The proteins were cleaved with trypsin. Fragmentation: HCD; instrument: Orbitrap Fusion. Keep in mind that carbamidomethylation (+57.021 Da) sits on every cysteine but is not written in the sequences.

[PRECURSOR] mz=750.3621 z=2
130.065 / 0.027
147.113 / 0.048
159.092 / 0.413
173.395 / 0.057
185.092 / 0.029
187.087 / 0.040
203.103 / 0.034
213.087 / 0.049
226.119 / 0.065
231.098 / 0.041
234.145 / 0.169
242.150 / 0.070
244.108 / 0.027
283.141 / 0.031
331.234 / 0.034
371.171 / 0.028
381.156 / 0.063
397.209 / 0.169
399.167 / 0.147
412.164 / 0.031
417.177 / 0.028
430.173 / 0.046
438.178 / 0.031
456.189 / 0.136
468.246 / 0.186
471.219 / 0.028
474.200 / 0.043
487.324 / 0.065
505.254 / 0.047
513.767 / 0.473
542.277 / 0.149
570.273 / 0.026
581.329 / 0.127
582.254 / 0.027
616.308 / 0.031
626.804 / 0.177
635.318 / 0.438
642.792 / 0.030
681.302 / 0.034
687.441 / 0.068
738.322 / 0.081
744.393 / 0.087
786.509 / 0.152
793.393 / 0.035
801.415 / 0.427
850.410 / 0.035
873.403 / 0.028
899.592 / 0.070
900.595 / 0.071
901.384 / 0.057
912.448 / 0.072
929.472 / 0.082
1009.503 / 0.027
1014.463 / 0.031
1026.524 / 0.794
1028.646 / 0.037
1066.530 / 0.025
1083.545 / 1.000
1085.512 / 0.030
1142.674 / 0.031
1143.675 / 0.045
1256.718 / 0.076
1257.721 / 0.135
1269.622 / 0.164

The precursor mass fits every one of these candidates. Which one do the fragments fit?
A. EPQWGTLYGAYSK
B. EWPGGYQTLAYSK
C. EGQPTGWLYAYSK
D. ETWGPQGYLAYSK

Answer: D, ETWGPQGYLAYSK. b and y ions matched: 5 for A, 5 for B, 5 for C and 17 for D.

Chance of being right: 99%
Assigned peaks: y1 = 147.113, Imm-W = 159.092, a2 = 203.103, b2-H2O = 213.087, int(PQ) = 226.119, b2 = 231.098, y2 = 234.145, int(WG) = 244.108, int(GPQ) = 283.141, y3 = 397.209, b3-H2O = 399.167, b3 = 417.177, b4-H2O = 456.189, y4 = 468.246, b4 = 474.200, y9-NH3++ = 505.254, y9++ = 513.767, y10++ = 542.277, y5 = 581.329, y11-NH3++ = 626.804, y11++ = 635.318, b6-H2O = 681.302, b7-H2O = 738.322, y6 = 744.393, y7 = 801.415, b8-H2O = 901.384, y8-NH3 = 912.448, y8 = 929.472, y9-NH3 = 1009.503, b9-H2O = 1014.463, y9 = 1026.524, y10-NH3 = 1066.530, y10 = 1083.545, b10-H2O = 1085.512, y11 = 1269.622
Likely interfering peptide: LQNDQIVTVGVLAK [z=2] - b2 = 242.150, y3 = 331.234, b4 = 471.219, y5 = 487.324, y7 = 687.441, y8 = 786.509, y9 = 899.592, y11 = 1142.674, y12 = 1256.718